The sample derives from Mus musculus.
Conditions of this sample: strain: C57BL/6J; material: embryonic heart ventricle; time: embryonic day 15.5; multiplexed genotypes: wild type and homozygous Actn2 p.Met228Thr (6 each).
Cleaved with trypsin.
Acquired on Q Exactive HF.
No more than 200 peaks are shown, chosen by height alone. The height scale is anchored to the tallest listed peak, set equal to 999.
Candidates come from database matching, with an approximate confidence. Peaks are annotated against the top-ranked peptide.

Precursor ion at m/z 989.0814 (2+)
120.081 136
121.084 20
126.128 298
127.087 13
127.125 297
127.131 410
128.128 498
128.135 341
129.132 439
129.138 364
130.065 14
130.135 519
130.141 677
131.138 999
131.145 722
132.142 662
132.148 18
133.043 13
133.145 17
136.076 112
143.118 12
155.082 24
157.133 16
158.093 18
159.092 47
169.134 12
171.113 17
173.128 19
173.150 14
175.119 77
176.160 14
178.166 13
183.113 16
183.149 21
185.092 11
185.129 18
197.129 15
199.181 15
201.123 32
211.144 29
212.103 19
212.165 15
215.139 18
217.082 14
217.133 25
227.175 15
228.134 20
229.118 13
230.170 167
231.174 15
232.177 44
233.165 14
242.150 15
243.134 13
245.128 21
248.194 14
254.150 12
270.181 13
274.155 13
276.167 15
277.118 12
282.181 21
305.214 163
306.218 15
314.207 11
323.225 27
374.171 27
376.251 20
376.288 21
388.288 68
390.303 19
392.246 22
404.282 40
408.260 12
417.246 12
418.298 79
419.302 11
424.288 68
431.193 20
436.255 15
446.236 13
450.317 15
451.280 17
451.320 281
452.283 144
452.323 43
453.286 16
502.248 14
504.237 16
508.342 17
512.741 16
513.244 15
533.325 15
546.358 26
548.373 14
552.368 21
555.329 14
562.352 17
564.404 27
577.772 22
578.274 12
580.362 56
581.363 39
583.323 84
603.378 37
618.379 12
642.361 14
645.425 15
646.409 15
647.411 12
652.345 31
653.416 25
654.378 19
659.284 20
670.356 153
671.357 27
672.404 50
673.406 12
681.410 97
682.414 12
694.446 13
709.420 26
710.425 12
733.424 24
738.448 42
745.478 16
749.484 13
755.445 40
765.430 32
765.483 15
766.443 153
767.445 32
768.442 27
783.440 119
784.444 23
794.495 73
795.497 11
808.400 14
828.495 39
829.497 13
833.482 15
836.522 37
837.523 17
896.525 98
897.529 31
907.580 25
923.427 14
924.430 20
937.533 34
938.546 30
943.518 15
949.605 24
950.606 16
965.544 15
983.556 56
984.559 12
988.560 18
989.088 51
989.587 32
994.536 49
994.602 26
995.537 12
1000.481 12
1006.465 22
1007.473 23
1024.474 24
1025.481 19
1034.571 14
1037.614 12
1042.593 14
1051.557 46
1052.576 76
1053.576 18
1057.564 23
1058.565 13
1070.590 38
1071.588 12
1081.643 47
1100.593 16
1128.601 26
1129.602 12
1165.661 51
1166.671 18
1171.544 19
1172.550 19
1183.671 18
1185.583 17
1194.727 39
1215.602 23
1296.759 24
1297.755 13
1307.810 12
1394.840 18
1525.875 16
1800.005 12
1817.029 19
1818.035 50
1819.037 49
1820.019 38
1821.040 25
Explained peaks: [(451.320, "y1 +K[TMTpro]"), (580.362, "y2 +E"), (681.410, "y3 +T"), (794.495, "y4 +L"), (907.580, "y5 +I"), (994.602, "y6 +S"), (1081.643, "y7 +S"), (1194.727, "y8 +L"), (1307.810, "y9 +I"), (1394.840, "y10 +S"), (1525.875, "y11 +M"), (452.283, "b1 +[TMTpro]-F"), (583.323, "b2 +M"), (670.356, "b3 +S"), (783.440, "b4 +I"), (896.525, "b5 +L"), (983.556, "b6 +S"), (1070.590, "b7 +S"), (1183.671, "b8 +I"), (1296.759, "b9 +L"), (562.352, "y2-H2O"), (652.345, "b3-H2O"), (765.430, "b4-H2O"), (965.544, "b6-H2O"), (1052.576, "b7-H2O"), (1165.661, "b8-H2O"), (424.288, "a1"), (555.329, "a2"), (642.361, "a3"), (755.445, "a4"), (1042.593, "a7"), (989.088, "precursor²⁺"), (173.128, "SI-CO internal"), (183.113, "SI-H2O internal"), (197.129, "LT-H2O internal"), (199.181, "IL-CO internal"), (201.123, "SI internal"), (215.139, "LT internal"), (227.175, "IL internal"), (314.207, "SIL internal"), (120.081, "F immonium"), (305.214, "whole tag"), (126.128, "reporter"), (127.125, "reporter"), (127.131, "reporter"), (128.128, "reporter"), (128.135, "reporter"), (129.132, "reporter"), (129.138, "reporter"), (130.135, "reporter"), (130.141, "reporter"), (131.138, "reporter"), (131.145, "reporter"), (132.142, "reporter"), (132.148, "reporter"), (133.145, "reporter"), (121.084, "F immonium 13C"), (306.218, "whole tag 13C"), (452.323, "y1 13C"), (453.286, "b1 13C"), (581.363, "y2 13C"), (671.357, "b3 13C"), (682.414, "y3 13C"), (784.444, "b4 13C"), (795.497, "y4 13C"), (897.529, "b5 13C"), (984.559, "b6 13C"), (989.587, "precursor²⁺ 13C"), (1053.576, "b7-H2O 13C"), (1071.588, "b7 13C"), (1166.671, "b8-H2O 13C"), (1297.755, "b9 13C")]
Rank 1: [TMTpro]-FMSILSSILTEK[TMTpro] [99%]
Formula: C78[13C]14H155N15[15N]4O25S; Precursor error: -1.6 ppm; Matched intensity: 74%; Measured neutral mass: 1976.148 Da; Stretches of unproven order: none